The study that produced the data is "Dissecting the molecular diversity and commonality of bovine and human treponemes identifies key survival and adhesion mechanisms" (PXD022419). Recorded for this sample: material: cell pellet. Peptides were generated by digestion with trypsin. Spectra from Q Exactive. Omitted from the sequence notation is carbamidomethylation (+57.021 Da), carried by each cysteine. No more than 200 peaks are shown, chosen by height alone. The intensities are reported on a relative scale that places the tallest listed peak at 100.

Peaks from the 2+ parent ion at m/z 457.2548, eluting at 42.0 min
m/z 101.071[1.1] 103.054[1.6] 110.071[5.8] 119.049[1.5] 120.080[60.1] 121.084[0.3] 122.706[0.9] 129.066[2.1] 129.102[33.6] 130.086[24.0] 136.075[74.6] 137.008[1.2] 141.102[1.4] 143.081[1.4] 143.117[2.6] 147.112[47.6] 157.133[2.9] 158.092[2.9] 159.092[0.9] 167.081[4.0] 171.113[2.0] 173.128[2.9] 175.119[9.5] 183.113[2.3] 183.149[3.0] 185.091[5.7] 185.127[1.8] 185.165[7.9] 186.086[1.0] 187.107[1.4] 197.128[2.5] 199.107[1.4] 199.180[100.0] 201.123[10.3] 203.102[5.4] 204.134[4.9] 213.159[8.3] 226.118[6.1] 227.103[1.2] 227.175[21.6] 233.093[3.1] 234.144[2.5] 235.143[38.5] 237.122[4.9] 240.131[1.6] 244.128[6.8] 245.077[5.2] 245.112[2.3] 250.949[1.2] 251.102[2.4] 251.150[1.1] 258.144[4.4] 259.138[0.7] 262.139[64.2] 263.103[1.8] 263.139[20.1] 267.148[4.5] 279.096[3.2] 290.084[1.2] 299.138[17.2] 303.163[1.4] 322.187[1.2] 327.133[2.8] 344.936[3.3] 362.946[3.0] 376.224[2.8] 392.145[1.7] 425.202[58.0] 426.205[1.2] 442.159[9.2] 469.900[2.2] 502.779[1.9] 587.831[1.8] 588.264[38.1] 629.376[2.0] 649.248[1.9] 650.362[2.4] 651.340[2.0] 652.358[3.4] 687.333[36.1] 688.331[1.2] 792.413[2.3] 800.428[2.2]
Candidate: LIVYYDK, 0.50; or IIVYYDK, 0.50
Peak labels (best match):
* 199.180 = a2
* 136.075 = Y immonium
* 262.139 = y2
* 425.202 = y3
* 147.112 = y1
* 235.143 = internal VY-CO
* 588.264 = y4
* 687.333 = y5
* 129.102 = y1-H2O
* 130.086 = y1-NH3
* 227.175 = b2
* 263.139 = internal VY
* 299.138 = internal YY-CO
* 442.159 = internal YYD
* 213.159 = internal IV
* 185.165 = internal IV-CO
* 244.128 = y2-H2O
* 279.096 = internal YD
* 376.224 = internal IVY
* 327.133 = internal YY
* 251.102 = internal YD-CO
* 245.112 = y2-NH3
* 688.331 = y5 isotope
* 426.205 = internal VYY